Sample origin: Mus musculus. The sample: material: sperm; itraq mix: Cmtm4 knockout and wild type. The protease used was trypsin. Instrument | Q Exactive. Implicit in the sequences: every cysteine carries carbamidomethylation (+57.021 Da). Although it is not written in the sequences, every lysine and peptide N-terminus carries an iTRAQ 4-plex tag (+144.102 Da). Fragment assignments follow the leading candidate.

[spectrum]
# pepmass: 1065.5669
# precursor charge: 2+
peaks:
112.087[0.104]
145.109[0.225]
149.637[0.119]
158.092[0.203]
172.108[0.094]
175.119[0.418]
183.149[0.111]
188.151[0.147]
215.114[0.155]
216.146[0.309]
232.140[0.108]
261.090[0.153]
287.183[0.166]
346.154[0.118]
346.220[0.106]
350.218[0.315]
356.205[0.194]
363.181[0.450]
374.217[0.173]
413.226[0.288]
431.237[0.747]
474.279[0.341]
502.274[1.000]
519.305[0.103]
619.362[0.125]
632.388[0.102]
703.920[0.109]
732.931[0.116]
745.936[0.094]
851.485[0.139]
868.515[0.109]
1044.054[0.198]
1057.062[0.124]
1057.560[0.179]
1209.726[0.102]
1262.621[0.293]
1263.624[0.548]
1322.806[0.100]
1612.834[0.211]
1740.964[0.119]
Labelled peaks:
175.119,y1
232.140,y2
363.181,y3
1262.621,y12
216.146,b1
287.183,b2
374.217,b3
431.237,b4
502.274,b5
868.515,b8
703.920,b14^2
158.092,y1-17
215.114,y2-17
346.154,y3-17
356.205,b3-18
413.226,b4-18
851.485,b8-17
188.151,a1
346.220,a3
474.279,a5
1057.062,parent-17^2
261.090,int(ME)
112.087,R-17 immonium
145.109,whole tag
1057.560,parent-17^2+i
Call: AASGAPLRPATVLGTMEMGR
Probability correct: 0.99
Alternative assignments: n/a
Modifications: only the fixed ones
Precursor error: -0.7 ppm
Taxon: Mus musculus
Precursor neutral mass: 2129.119 Da
Order not fixed by the main ion series: P6-R8, P9-G14, T15-E17